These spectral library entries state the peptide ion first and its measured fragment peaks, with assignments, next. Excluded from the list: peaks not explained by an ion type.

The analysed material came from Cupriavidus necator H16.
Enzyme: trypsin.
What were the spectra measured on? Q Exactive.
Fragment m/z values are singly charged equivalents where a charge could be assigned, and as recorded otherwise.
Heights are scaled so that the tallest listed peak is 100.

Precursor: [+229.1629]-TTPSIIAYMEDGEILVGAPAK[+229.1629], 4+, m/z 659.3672
102.0561 7 Imm-E
104.0539 5 Imm-M
136.0767 26 Imm-Y
187.0725 6 internal GE
230.1717 16 whole tag
261.0921 4 internal ME
300.1571 4 internal GEI
302.1003 9 internal EDG
376.1197 4 internal MED
376.2780 40 y_1
415.1843 4 internal DGEI
432.2682 9 b_2
447.3150 20 y_2
544.3688 100 y_3
598.3423 15 b_4-H2O
615.4057 8 y_4
616.3538 25 b_4
672.4270 34 y_5
701.4434 15 a_5
711.4276 12 b_5-H2O
729.4376 72 b_5
771.4956 10 y_6
842.5230 32 b_6
884.5778 6 y_7
913.5596 41 b_7
1076.6238 16 b_8
Estimated confidence: 99%

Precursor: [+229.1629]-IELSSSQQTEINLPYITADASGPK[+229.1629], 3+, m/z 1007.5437
230.1716 100 whole tag
233.1297 43 internal PY-CO
261.1249 61 internal PY
374.2097 19 internal LPY
376.2775 45 y_1
472.2988 27 b_2
473.3306 64 y_2
530.3522 70 y_3
585.3826 31 b_3
617.3836 59 y_4
672.4146 32 b_4
688.4209 55 y_5
741.4360 19 b_5-H2O
759.4465 34 b_5
803.4482 38 y_6
828.4681 26 b_6-H2O
846.4784 33 b_6
874.4866 27 y_7
956.5290 27 b_7-H2O
974.5385 42 b_7
975.5354 70 y_8
1102.5974 56 b_8
1185.6368 55 b_9-H2O
1203.6470 40 b_9
1314.6765 38 b_10-H2O
1332.6868 43 b_10
1348.7347 81 y_11
1559.8187 18 b_12
1672.8999 50 b_13
Estimated confidence: 99%

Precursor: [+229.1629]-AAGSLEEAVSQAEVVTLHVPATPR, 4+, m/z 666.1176
101.0720 14 Imm-Q
102.0561 72 Imm-E
110.0724 30 Imm-H
143.1190 21 internal AV-CO
171.1141 11 internal AV
173.0933 11 internal AT
175.1203 40 y_1
201.0883 19 internal EA
201.1250 10 internal SL
216.0995 29 internal SQ
230.1717 61 whole tag
241.0837 13 internal EE-H2O
259.0943 25 internal EE
287.1365 14 internal SQA
429.2680 14 b_3
498.2899 19 b_4-H2O
516.3011 61 b_4
541.3124 91 y_5
601.3909 10 a_5
611.3755 11 b_5-H2O
629.3851 71 b_5
640.3814 27 y_6
758.4268 100 b_6
777.4406 47 y_7
887.4714 61 b_7
890.5231 17 y_8
958.5098 35 b_8
991.5726 44 y_9
1090.6407 26 y_10
1189.7117 16 y_11
1389.7843 16 y_13
Estimated confidence: 99%